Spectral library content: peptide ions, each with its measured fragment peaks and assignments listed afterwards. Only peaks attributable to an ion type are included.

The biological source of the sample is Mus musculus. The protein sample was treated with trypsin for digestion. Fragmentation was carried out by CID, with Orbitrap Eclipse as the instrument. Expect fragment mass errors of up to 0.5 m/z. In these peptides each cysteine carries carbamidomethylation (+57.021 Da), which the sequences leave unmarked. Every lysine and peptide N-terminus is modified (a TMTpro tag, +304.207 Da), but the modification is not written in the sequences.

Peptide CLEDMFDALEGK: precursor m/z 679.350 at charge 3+
508.41 → 100 [y2]
700.36 → 74 [b9++]
643.92 → 73 [b8++]
764.94 → 65 [b10++]
451.44 → 59 [y1]
637.50 → 44 [y3]
793.39 → 24 [b11++]
550.77 → 21 [b6++]
953.42 → 16 [b5]
608.28 → 15 [b7++ or y8++]
477.30 → 14 [b5++]
1286.58 → 13 [b8]
822.33 → 9 [b4]
750.52 → 7 [y4]
1215.42 → 7 [b7]
1100.48 → 6 [b6]
490.36 → 3 [y2-H2O]
Match probability: 99%

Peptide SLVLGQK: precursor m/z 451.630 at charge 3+
604.58 → 100 [b3]
387.93 → 69 [b5++]
717.51 → 57 [b4]
318.80 → 56 [y3++]
375.40 → 56 [y4++]
359.23 → 31 [b4++]
290.20 → 29 [y2++]
434.31 → 26 [y1-NH3]
636.48 → 22 [y3]
774.56 → 20 [b5]
579.40 → 16 [y2]
718.45 → 12 [b4 M+1]
505.42 → 8 [b2]
637.42 → 4 [y3 M+1]
424.84 → 3 [y5++]
Match probability: 90%